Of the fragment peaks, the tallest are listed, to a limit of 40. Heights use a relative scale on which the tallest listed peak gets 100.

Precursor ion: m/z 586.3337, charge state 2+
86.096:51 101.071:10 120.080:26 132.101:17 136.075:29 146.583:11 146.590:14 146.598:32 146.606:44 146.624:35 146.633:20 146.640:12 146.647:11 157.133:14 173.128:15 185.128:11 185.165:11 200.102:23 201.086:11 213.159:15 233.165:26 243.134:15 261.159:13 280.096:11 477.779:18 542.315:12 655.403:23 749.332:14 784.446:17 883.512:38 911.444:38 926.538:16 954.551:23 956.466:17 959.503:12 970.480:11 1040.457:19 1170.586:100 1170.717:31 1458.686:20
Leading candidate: VLLSEIEVAQA, probability 99%
Elemental formula: C52H90N12O18
Theoretical neutral mass: 1170.6496 Da
Precursor error: +2.8 ppm
Intensity explained: 28%
Species: Homo sapiens
Neutral mass: 1170.653 Da
Ion assignments:
86.096 51 L/I immonium
101.071 10 Q immonium
120.080 26 ?
132.101 17 ?
136.075 29 ?
146.583 11 ?
146.590 14 ?
146.598 32 ?
146.606 44 ?
146.624 35 ?
146.633 20 ?
146.640 12 ?
146.647 11 ?
157.133 14 ?
173.128 15 ?
185.128 11 ?
185.165 11 a2
200.102 23 y2-18
201.086 11 y2-17
213.159 15 b2
233.165 26 ?
243.134 15 ?
261.159 13 ?
280.096 11 ?
477.779 18 ?
542.315 12 b5
655.403 23 b6
749.332 14 ?
784.446 17 b7
883.512 38 b8
911.444 38 ?
926.538 16 ?
954.551 23 b9
956.466 17 ?
959.503 12 y9
970.480 11 ?
1040.457 19 ?
1170.586 100 ?
1170.717 31 ?
1458.686 20 ?

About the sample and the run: The material is from Homo sapiens. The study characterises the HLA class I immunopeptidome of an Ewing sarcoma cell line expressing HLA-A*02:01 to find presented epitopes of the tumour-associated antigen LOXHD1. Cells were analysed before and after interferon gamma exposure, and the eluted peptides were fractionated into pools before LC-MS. Experimental condition: run type: fraction series; strain: SK-N-MC expressing HLA-A*02:01; material: cells; health: Ewing sarcoma; treatment: untreated; extract: HLA class I peptides (bb7.2 immunoprecipitation); fraction: 3. Protease treatment was omitted before the peptides were measured. What were the spectra measured on? Orbitrap Fusion.